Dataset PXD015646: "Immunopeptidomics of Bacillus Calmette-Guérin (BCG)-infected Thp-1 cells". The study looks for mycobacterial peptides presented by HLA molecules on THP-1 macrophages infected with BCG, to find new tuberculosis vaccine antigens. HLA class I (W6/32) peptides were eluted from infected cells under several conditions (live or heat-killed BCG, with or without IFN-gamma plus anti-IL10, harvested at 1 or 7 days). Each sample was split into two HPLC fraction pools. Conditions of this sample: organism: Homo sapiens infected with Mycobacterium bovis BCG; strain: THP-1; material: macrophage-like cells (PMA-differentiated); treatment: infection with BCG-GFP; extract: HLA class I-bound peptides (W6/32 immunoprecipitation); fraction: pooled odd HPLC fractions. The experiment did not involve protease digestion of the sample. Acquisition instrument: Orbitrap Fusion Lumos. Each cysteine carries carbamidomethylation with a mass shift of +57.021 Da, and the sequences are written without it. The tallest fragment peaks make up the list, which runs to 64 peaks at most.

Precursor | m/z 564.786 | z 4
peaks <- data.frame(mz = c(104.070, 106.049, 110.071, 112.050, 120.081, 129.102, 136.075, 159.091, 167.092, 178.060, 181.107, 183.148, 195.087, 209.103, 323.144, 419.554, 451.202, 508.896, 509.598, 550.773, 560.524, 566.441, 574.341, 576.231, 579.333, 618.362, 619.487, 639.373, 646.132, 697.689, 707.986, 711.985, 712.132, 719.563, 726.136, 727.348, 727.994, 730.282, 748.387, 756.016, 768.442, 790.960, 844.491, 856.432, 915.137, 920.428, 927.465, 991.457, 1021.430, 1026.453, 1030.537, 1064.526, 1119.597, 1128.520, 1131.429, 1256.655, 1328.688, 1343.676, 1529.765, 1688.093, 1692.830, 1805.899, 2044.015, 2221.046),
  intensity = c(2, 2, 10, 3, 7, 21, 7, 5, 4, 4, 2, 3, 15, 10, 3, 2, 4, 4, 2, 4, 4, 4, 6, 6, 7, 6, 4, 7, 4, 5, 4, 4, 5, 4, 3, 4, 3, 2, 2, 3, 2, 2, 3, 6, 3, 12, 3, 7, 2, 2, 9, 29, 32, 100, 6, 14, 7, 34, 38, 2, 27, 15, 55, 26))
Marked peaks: 106.049 (y1), 110.071 (immonium H), 120.081 (immonium F), 136.075 (immonium Y), 159.091 (immonium W), 167.092 (a2), 195.087 (b2), 323.144 (b3), 419.554 (y11^3), 451.202 (b4), 560.524 (p-17^4), 727.348 (b6), 1119.597 (y10), 1256.655 (y11), 1343.676 (y12), 1529.765 (y13), 1692.830 (y14), 1805.899 (y15), 2044.015 (y17-18)
Best candidate: GHQQLYWSHPRKFGQGSRS - near certain
Mods: none | Molecular formula: C100H146N34O27 | Monoisotopic mass: 2255.1097 Da | Bonds covered: 9 of 18 | Measured neutral mass: 2255.115 Da | Order not shown by the fragments: G1-H2, P10-R18